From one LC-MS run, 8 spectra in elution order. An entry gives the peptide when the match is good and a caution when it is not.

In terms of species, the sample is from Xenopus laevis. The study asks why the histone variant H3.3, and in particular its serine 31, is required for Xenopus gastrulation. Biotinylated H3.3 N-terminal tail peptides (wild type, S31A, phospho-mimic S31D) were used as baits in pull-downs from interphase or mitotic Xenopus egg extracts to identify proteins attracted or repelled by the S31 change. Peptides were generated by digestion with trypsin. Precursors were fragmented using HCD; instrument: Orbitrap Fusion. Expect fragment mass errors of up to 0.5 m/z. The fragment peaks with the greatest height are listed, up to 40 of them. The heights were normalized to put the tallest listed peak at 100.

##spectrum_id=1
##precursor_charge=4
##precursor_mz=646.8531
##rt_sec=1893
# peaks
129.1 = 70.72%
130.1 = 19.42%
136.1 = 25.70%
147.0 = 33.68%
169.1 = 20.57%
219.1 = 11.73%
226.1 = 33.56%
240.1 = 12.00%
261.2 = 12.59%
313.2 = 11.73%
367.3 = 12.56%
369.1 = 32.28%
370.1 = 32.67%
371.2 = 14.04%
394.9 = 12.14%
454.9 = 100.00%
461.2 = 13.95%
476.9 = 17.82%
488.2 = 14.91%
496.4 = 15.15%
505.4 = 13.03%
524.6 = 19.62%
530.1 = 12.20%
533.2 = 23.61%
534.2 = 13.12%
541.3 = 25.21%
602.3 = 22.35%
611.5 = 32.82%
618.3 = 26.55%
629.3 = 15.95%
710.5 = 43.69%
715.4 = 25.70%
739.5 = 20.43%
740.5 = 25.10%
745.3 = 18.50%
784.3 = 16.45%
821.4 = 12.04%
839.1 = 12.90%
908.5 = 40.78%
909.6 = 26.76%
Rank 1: SGPKPFTS[Phospho]PKPTNVSAPAAKPVVVK - strong, 85%
Identified fragments:
ion	m/z
y1-H2O	129.1
y1	147.0
b4	370.1
y9++	454.9
y14+++	461.2
b10-H3PO4++	505.4
y5	541.3
b13++	710.5
b7	715.4
y15++	739.5
y7	740.5
b8-H3PO4	784.3
b16++	839.1
y9	908.5

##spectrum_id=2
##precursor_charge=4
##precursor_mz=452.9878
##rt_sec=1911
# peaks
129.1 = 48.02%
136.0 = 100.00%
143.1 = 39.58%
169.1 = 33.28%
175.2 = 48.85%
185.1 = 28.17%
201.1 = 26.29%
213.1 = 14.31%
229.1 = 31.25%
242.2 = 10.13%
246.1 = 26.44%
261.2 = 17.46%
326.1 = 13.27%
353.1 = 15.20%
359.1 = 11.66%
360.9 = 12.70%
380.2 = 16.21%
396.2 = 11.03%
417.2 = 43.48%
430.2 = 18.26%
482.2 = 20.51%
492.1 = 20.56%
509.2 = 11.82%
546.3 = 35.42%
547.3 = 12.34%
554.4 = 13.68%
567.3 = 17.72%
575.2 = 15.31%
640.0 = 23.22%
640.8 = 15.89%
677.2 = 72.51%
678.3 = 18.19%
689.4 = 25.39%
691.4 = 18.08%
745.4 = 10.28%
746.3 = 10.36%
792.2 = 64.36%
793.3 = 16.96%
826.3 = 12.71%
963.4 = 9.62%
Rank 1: GLYPVESVHMQHAIAR picked at isotope +1 - very strong, 99%
Identified fragments:
ion	m/z
Imm-Y	136.0
a2	143.1
y1	175.2
y2-NH3	229.1
y2	246.1
y3	359.1
y4	430.2
y8++	482.2
y5	567.3
y10++	575.2
y11++	640.0
y6-H2O	677.2
y6-H2O iso1	678.3
y12++	689.4
b7	746.3
y7	826.3
y8	963.4

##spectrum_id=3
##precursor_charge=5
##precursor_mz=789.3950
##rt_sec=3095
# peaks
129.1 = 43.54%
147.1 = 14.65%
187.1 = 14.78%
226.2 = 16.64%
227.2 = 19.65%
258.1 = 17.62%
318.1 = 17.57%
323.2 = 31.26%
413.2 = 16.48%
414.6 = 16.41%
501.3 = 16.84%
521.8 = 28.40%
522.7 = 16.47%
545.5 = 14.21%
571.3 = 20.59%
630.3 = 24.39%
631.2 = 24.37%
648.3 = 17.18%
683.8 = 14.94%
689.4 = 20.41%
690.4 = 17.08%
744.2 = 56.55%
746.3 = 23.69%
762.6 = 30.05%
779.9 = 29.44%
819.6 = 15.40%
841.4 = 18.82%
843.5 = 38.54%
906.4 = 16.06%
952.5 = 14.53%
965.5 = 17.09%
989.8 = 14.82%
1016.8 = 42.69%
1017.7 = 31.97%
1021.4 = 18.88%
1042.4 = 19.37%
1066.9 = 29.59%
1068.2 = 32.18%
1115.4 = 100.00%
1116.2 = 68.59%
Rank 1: LSDDAAPPKPPLPEGEVPPPRPPPPDEKDEEFPEQK picked at isotope +1 - strong, 90%
Identified fragments:
ion	m/z
y1-H2O	129.1
y1	147.1
y2-NH3	258.1
b4-H2O	413.2
y4	501.3
b11++	545.5
y5-H2O	630.3
y5	648.3
y7	906.4
y27+++	1016.8
y8	1021.4
y18++	1066.9
y19++	1115.4

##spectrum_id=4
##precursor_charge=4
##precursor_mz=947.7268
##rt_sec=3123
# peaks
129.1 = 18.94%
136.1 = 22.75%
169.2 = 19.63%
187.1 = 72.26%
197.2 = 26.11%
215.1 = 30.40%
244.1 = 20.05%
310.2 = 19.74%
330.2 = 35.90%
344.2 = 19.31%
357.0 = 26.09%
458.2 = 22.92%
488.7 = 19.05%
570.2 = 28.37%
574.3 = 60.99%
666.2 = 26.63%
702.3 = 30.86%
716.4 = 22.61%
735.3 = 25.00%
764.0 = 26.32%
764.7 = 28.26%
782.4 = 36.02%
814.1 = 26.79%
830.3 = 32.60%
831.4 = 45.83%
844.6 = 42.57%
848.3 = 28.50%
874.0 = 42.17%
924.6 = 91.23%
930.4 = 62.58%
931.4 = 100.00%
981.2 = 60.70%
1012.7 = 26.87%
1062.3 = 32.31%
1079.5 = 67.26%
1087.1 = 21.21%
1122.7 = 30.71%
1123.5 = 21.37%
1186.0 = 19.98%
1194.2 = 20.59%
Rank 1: TIDLGAAAHYTGDQESPVLTSSNQNQVSTVKPAATSK picked at isotope +1 - strong, 90%
Identified fragments:
ion	m/z
y1-H2O	129.1
Imm-Y	136.1
a2	187.1
b2-H2O	197.2
b2	215.1
b3	330.2
y6	574.3
y13++	666.2
y7	702.3
y16++	830.3
y17++	874.0
y18++	924.6
y19++	981.2
y21++	1079.5
y22++	1122.7

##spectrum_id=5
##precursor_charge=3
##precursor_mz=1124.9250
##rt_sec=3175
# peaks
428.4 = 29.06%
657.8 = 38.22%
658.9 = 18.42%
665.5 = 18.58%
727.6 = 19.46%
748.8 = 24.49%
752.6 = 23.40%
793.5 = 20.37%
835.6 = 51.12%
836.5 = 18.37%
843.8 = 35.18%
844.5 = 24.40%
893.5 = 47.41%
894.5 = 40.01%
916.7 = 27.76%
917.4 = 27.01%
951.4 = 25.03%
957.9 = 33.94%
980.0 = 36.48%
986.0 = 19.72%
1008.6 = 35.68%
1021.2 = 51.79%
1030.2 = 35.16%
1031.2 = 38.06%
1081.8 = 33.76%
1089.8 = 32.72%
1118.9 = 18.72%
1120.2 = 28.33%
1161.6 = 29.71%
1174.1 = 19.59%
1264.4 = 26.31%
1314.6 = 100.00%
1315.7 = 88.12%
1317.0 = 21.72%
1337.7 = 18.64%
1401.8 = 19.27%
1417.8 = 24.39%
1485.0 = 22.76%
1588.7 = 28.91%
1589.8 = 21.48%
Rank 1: KKPTPIQLN[Deamidated]PNPEGTAVNGTPTAETNLEALQK - very weak, 30%; else KKPTPIQLNPNPEGTAVN[Deamidated]GTPTAETNLEALQK - very weak, 20%; else KKPTPIQLNPN[Deamidated]PEGTAVNGTPTAETNLEALQK - very weak, 15%; else KKPTPIQ[Deamidated]LNPNPEGTAVNGTPTAETNLEALQK - very weak, 10%
Positional isomers that this scan does not fully resolve.
Identified fragments (top candidate):
ion	m/z
y12++	657.8
b12++ or b6	665.5
b7	793.5
b16-H2O++	835.6
y16++	843.8
b18++	951.4
y19++	957.9
b20-H2O++ or b9	1021.2
b20++	1030.2
b22-H2O++	1120.2
y12	1314.6
y12 iso1	1315.7
a15	1588.7

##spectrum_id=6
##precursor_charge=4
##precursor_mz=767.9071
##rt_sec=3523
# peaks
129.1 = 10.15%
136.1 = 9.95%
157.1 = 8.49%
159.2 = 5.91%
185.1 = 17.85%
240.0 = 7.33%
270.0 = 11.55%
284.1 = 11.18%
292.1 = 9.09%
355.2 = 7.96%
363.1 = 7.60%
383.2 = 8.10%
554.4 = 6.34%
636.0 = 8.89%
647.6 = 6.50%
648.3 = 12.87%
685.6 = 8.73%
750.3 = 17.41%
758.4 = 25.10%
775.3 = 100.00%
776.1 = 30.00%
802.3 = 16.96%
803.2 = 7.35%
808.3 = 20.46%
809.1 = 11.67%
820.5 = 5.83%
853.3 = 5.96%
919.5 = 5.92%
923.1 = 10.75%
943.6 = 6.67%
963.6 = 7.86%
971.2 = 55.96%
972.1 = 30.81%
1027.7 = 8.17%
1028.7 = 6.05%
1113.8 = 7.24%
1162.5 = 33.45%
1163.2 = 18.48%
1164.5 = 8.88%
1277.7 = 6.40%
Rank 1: AIVYQ[Deamidated]AVPGDLPTQDTKPTEAYRPPALR - weak, 50%; else AIVYQAVPGDLPTQ[Deamidated]DTKPTEAYRPPALR - very weak, 30%
Positional isomers that this scan does not fully resolve.
Identified fragments (top candidate):
ion	m/z
Imm-Y	136.1
a2 or y1-H2O	157.1
b2	185.1
b3	284.1
y6++	355.2
y11++	636.0
y18+++	685.6
y21+++	775.3
y14++ or y22+++	808.3
y8	943.6
y17++	971.2
y18++	1027.7
y20++	1113.8
y21++	1162.5

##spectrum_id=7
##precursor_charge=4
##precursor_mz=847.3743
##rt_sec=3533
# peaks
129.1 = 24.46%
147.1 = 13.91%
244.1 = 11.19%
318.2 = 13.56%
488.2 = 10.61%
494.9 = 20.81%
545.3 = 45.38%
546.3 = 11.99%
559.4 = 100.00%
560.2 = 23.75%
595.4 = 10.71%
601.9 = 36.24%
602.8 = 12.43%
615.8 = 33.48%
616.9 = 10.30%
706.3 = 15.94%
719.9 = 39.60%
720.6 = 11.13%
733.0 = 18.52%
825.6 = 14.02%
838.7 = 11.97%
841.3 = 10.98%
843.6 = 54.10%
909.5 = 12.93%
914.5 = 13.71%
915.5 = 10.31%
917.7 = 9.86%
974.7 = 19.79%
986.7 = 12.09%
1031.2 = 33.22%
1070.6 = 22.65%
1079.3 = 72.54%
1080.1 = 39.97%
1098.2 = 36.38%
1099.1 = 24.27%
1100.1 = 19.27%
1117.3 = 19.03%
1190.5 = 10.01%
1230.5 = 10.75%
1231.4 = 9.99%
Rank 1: SGNADVYENEIPGGQYTNLHFQAHSMGLGNK and a calcium ion in place of two protons (+37.947 Da), position not fixed by the fragments - weak, 40%
Identified fragments:
ion	m/z
y1-H2O	129.1
y1	147.1
y2-NH3	244.1
y3	318.2
y5	488.2
b9++	494.9
b10++	559.4
y11++	595.4
b11++	615.8
y7	706.3
y20+++	719.9
y13++	720.6
y23+++	838.7
y16++	909.5
y9	914.5
y9 iso1	915.5
b18++	974.7
b19++	1031.2
y20++	1079.3
b10	1117.3
b11	1230.5
b11 iso1	1231.4

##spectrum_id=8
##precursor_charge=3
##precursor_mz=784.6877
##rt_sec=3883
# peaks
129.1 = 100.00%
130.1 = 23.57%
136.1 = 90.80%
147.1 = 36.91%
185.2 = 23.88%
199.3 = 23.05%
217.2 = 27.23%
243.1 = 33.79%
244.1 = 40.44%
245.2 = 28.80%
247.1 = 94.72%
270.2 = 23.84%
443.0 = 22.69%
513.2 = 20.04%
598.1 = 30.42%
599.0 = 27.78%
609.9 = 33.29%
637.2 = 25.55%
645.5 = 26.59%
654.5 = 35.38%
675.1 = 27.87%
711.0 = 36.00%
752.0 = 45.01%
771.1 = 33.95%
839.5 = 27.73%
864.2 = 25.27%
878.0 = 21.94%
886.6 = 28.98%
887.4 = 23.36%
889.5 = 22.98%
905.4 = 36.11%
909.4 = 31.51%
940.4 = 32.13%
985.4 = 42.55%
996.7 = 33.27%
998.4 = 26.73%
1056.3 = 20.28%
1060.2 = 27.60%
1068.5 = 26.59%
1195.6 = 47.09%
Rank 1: unassigned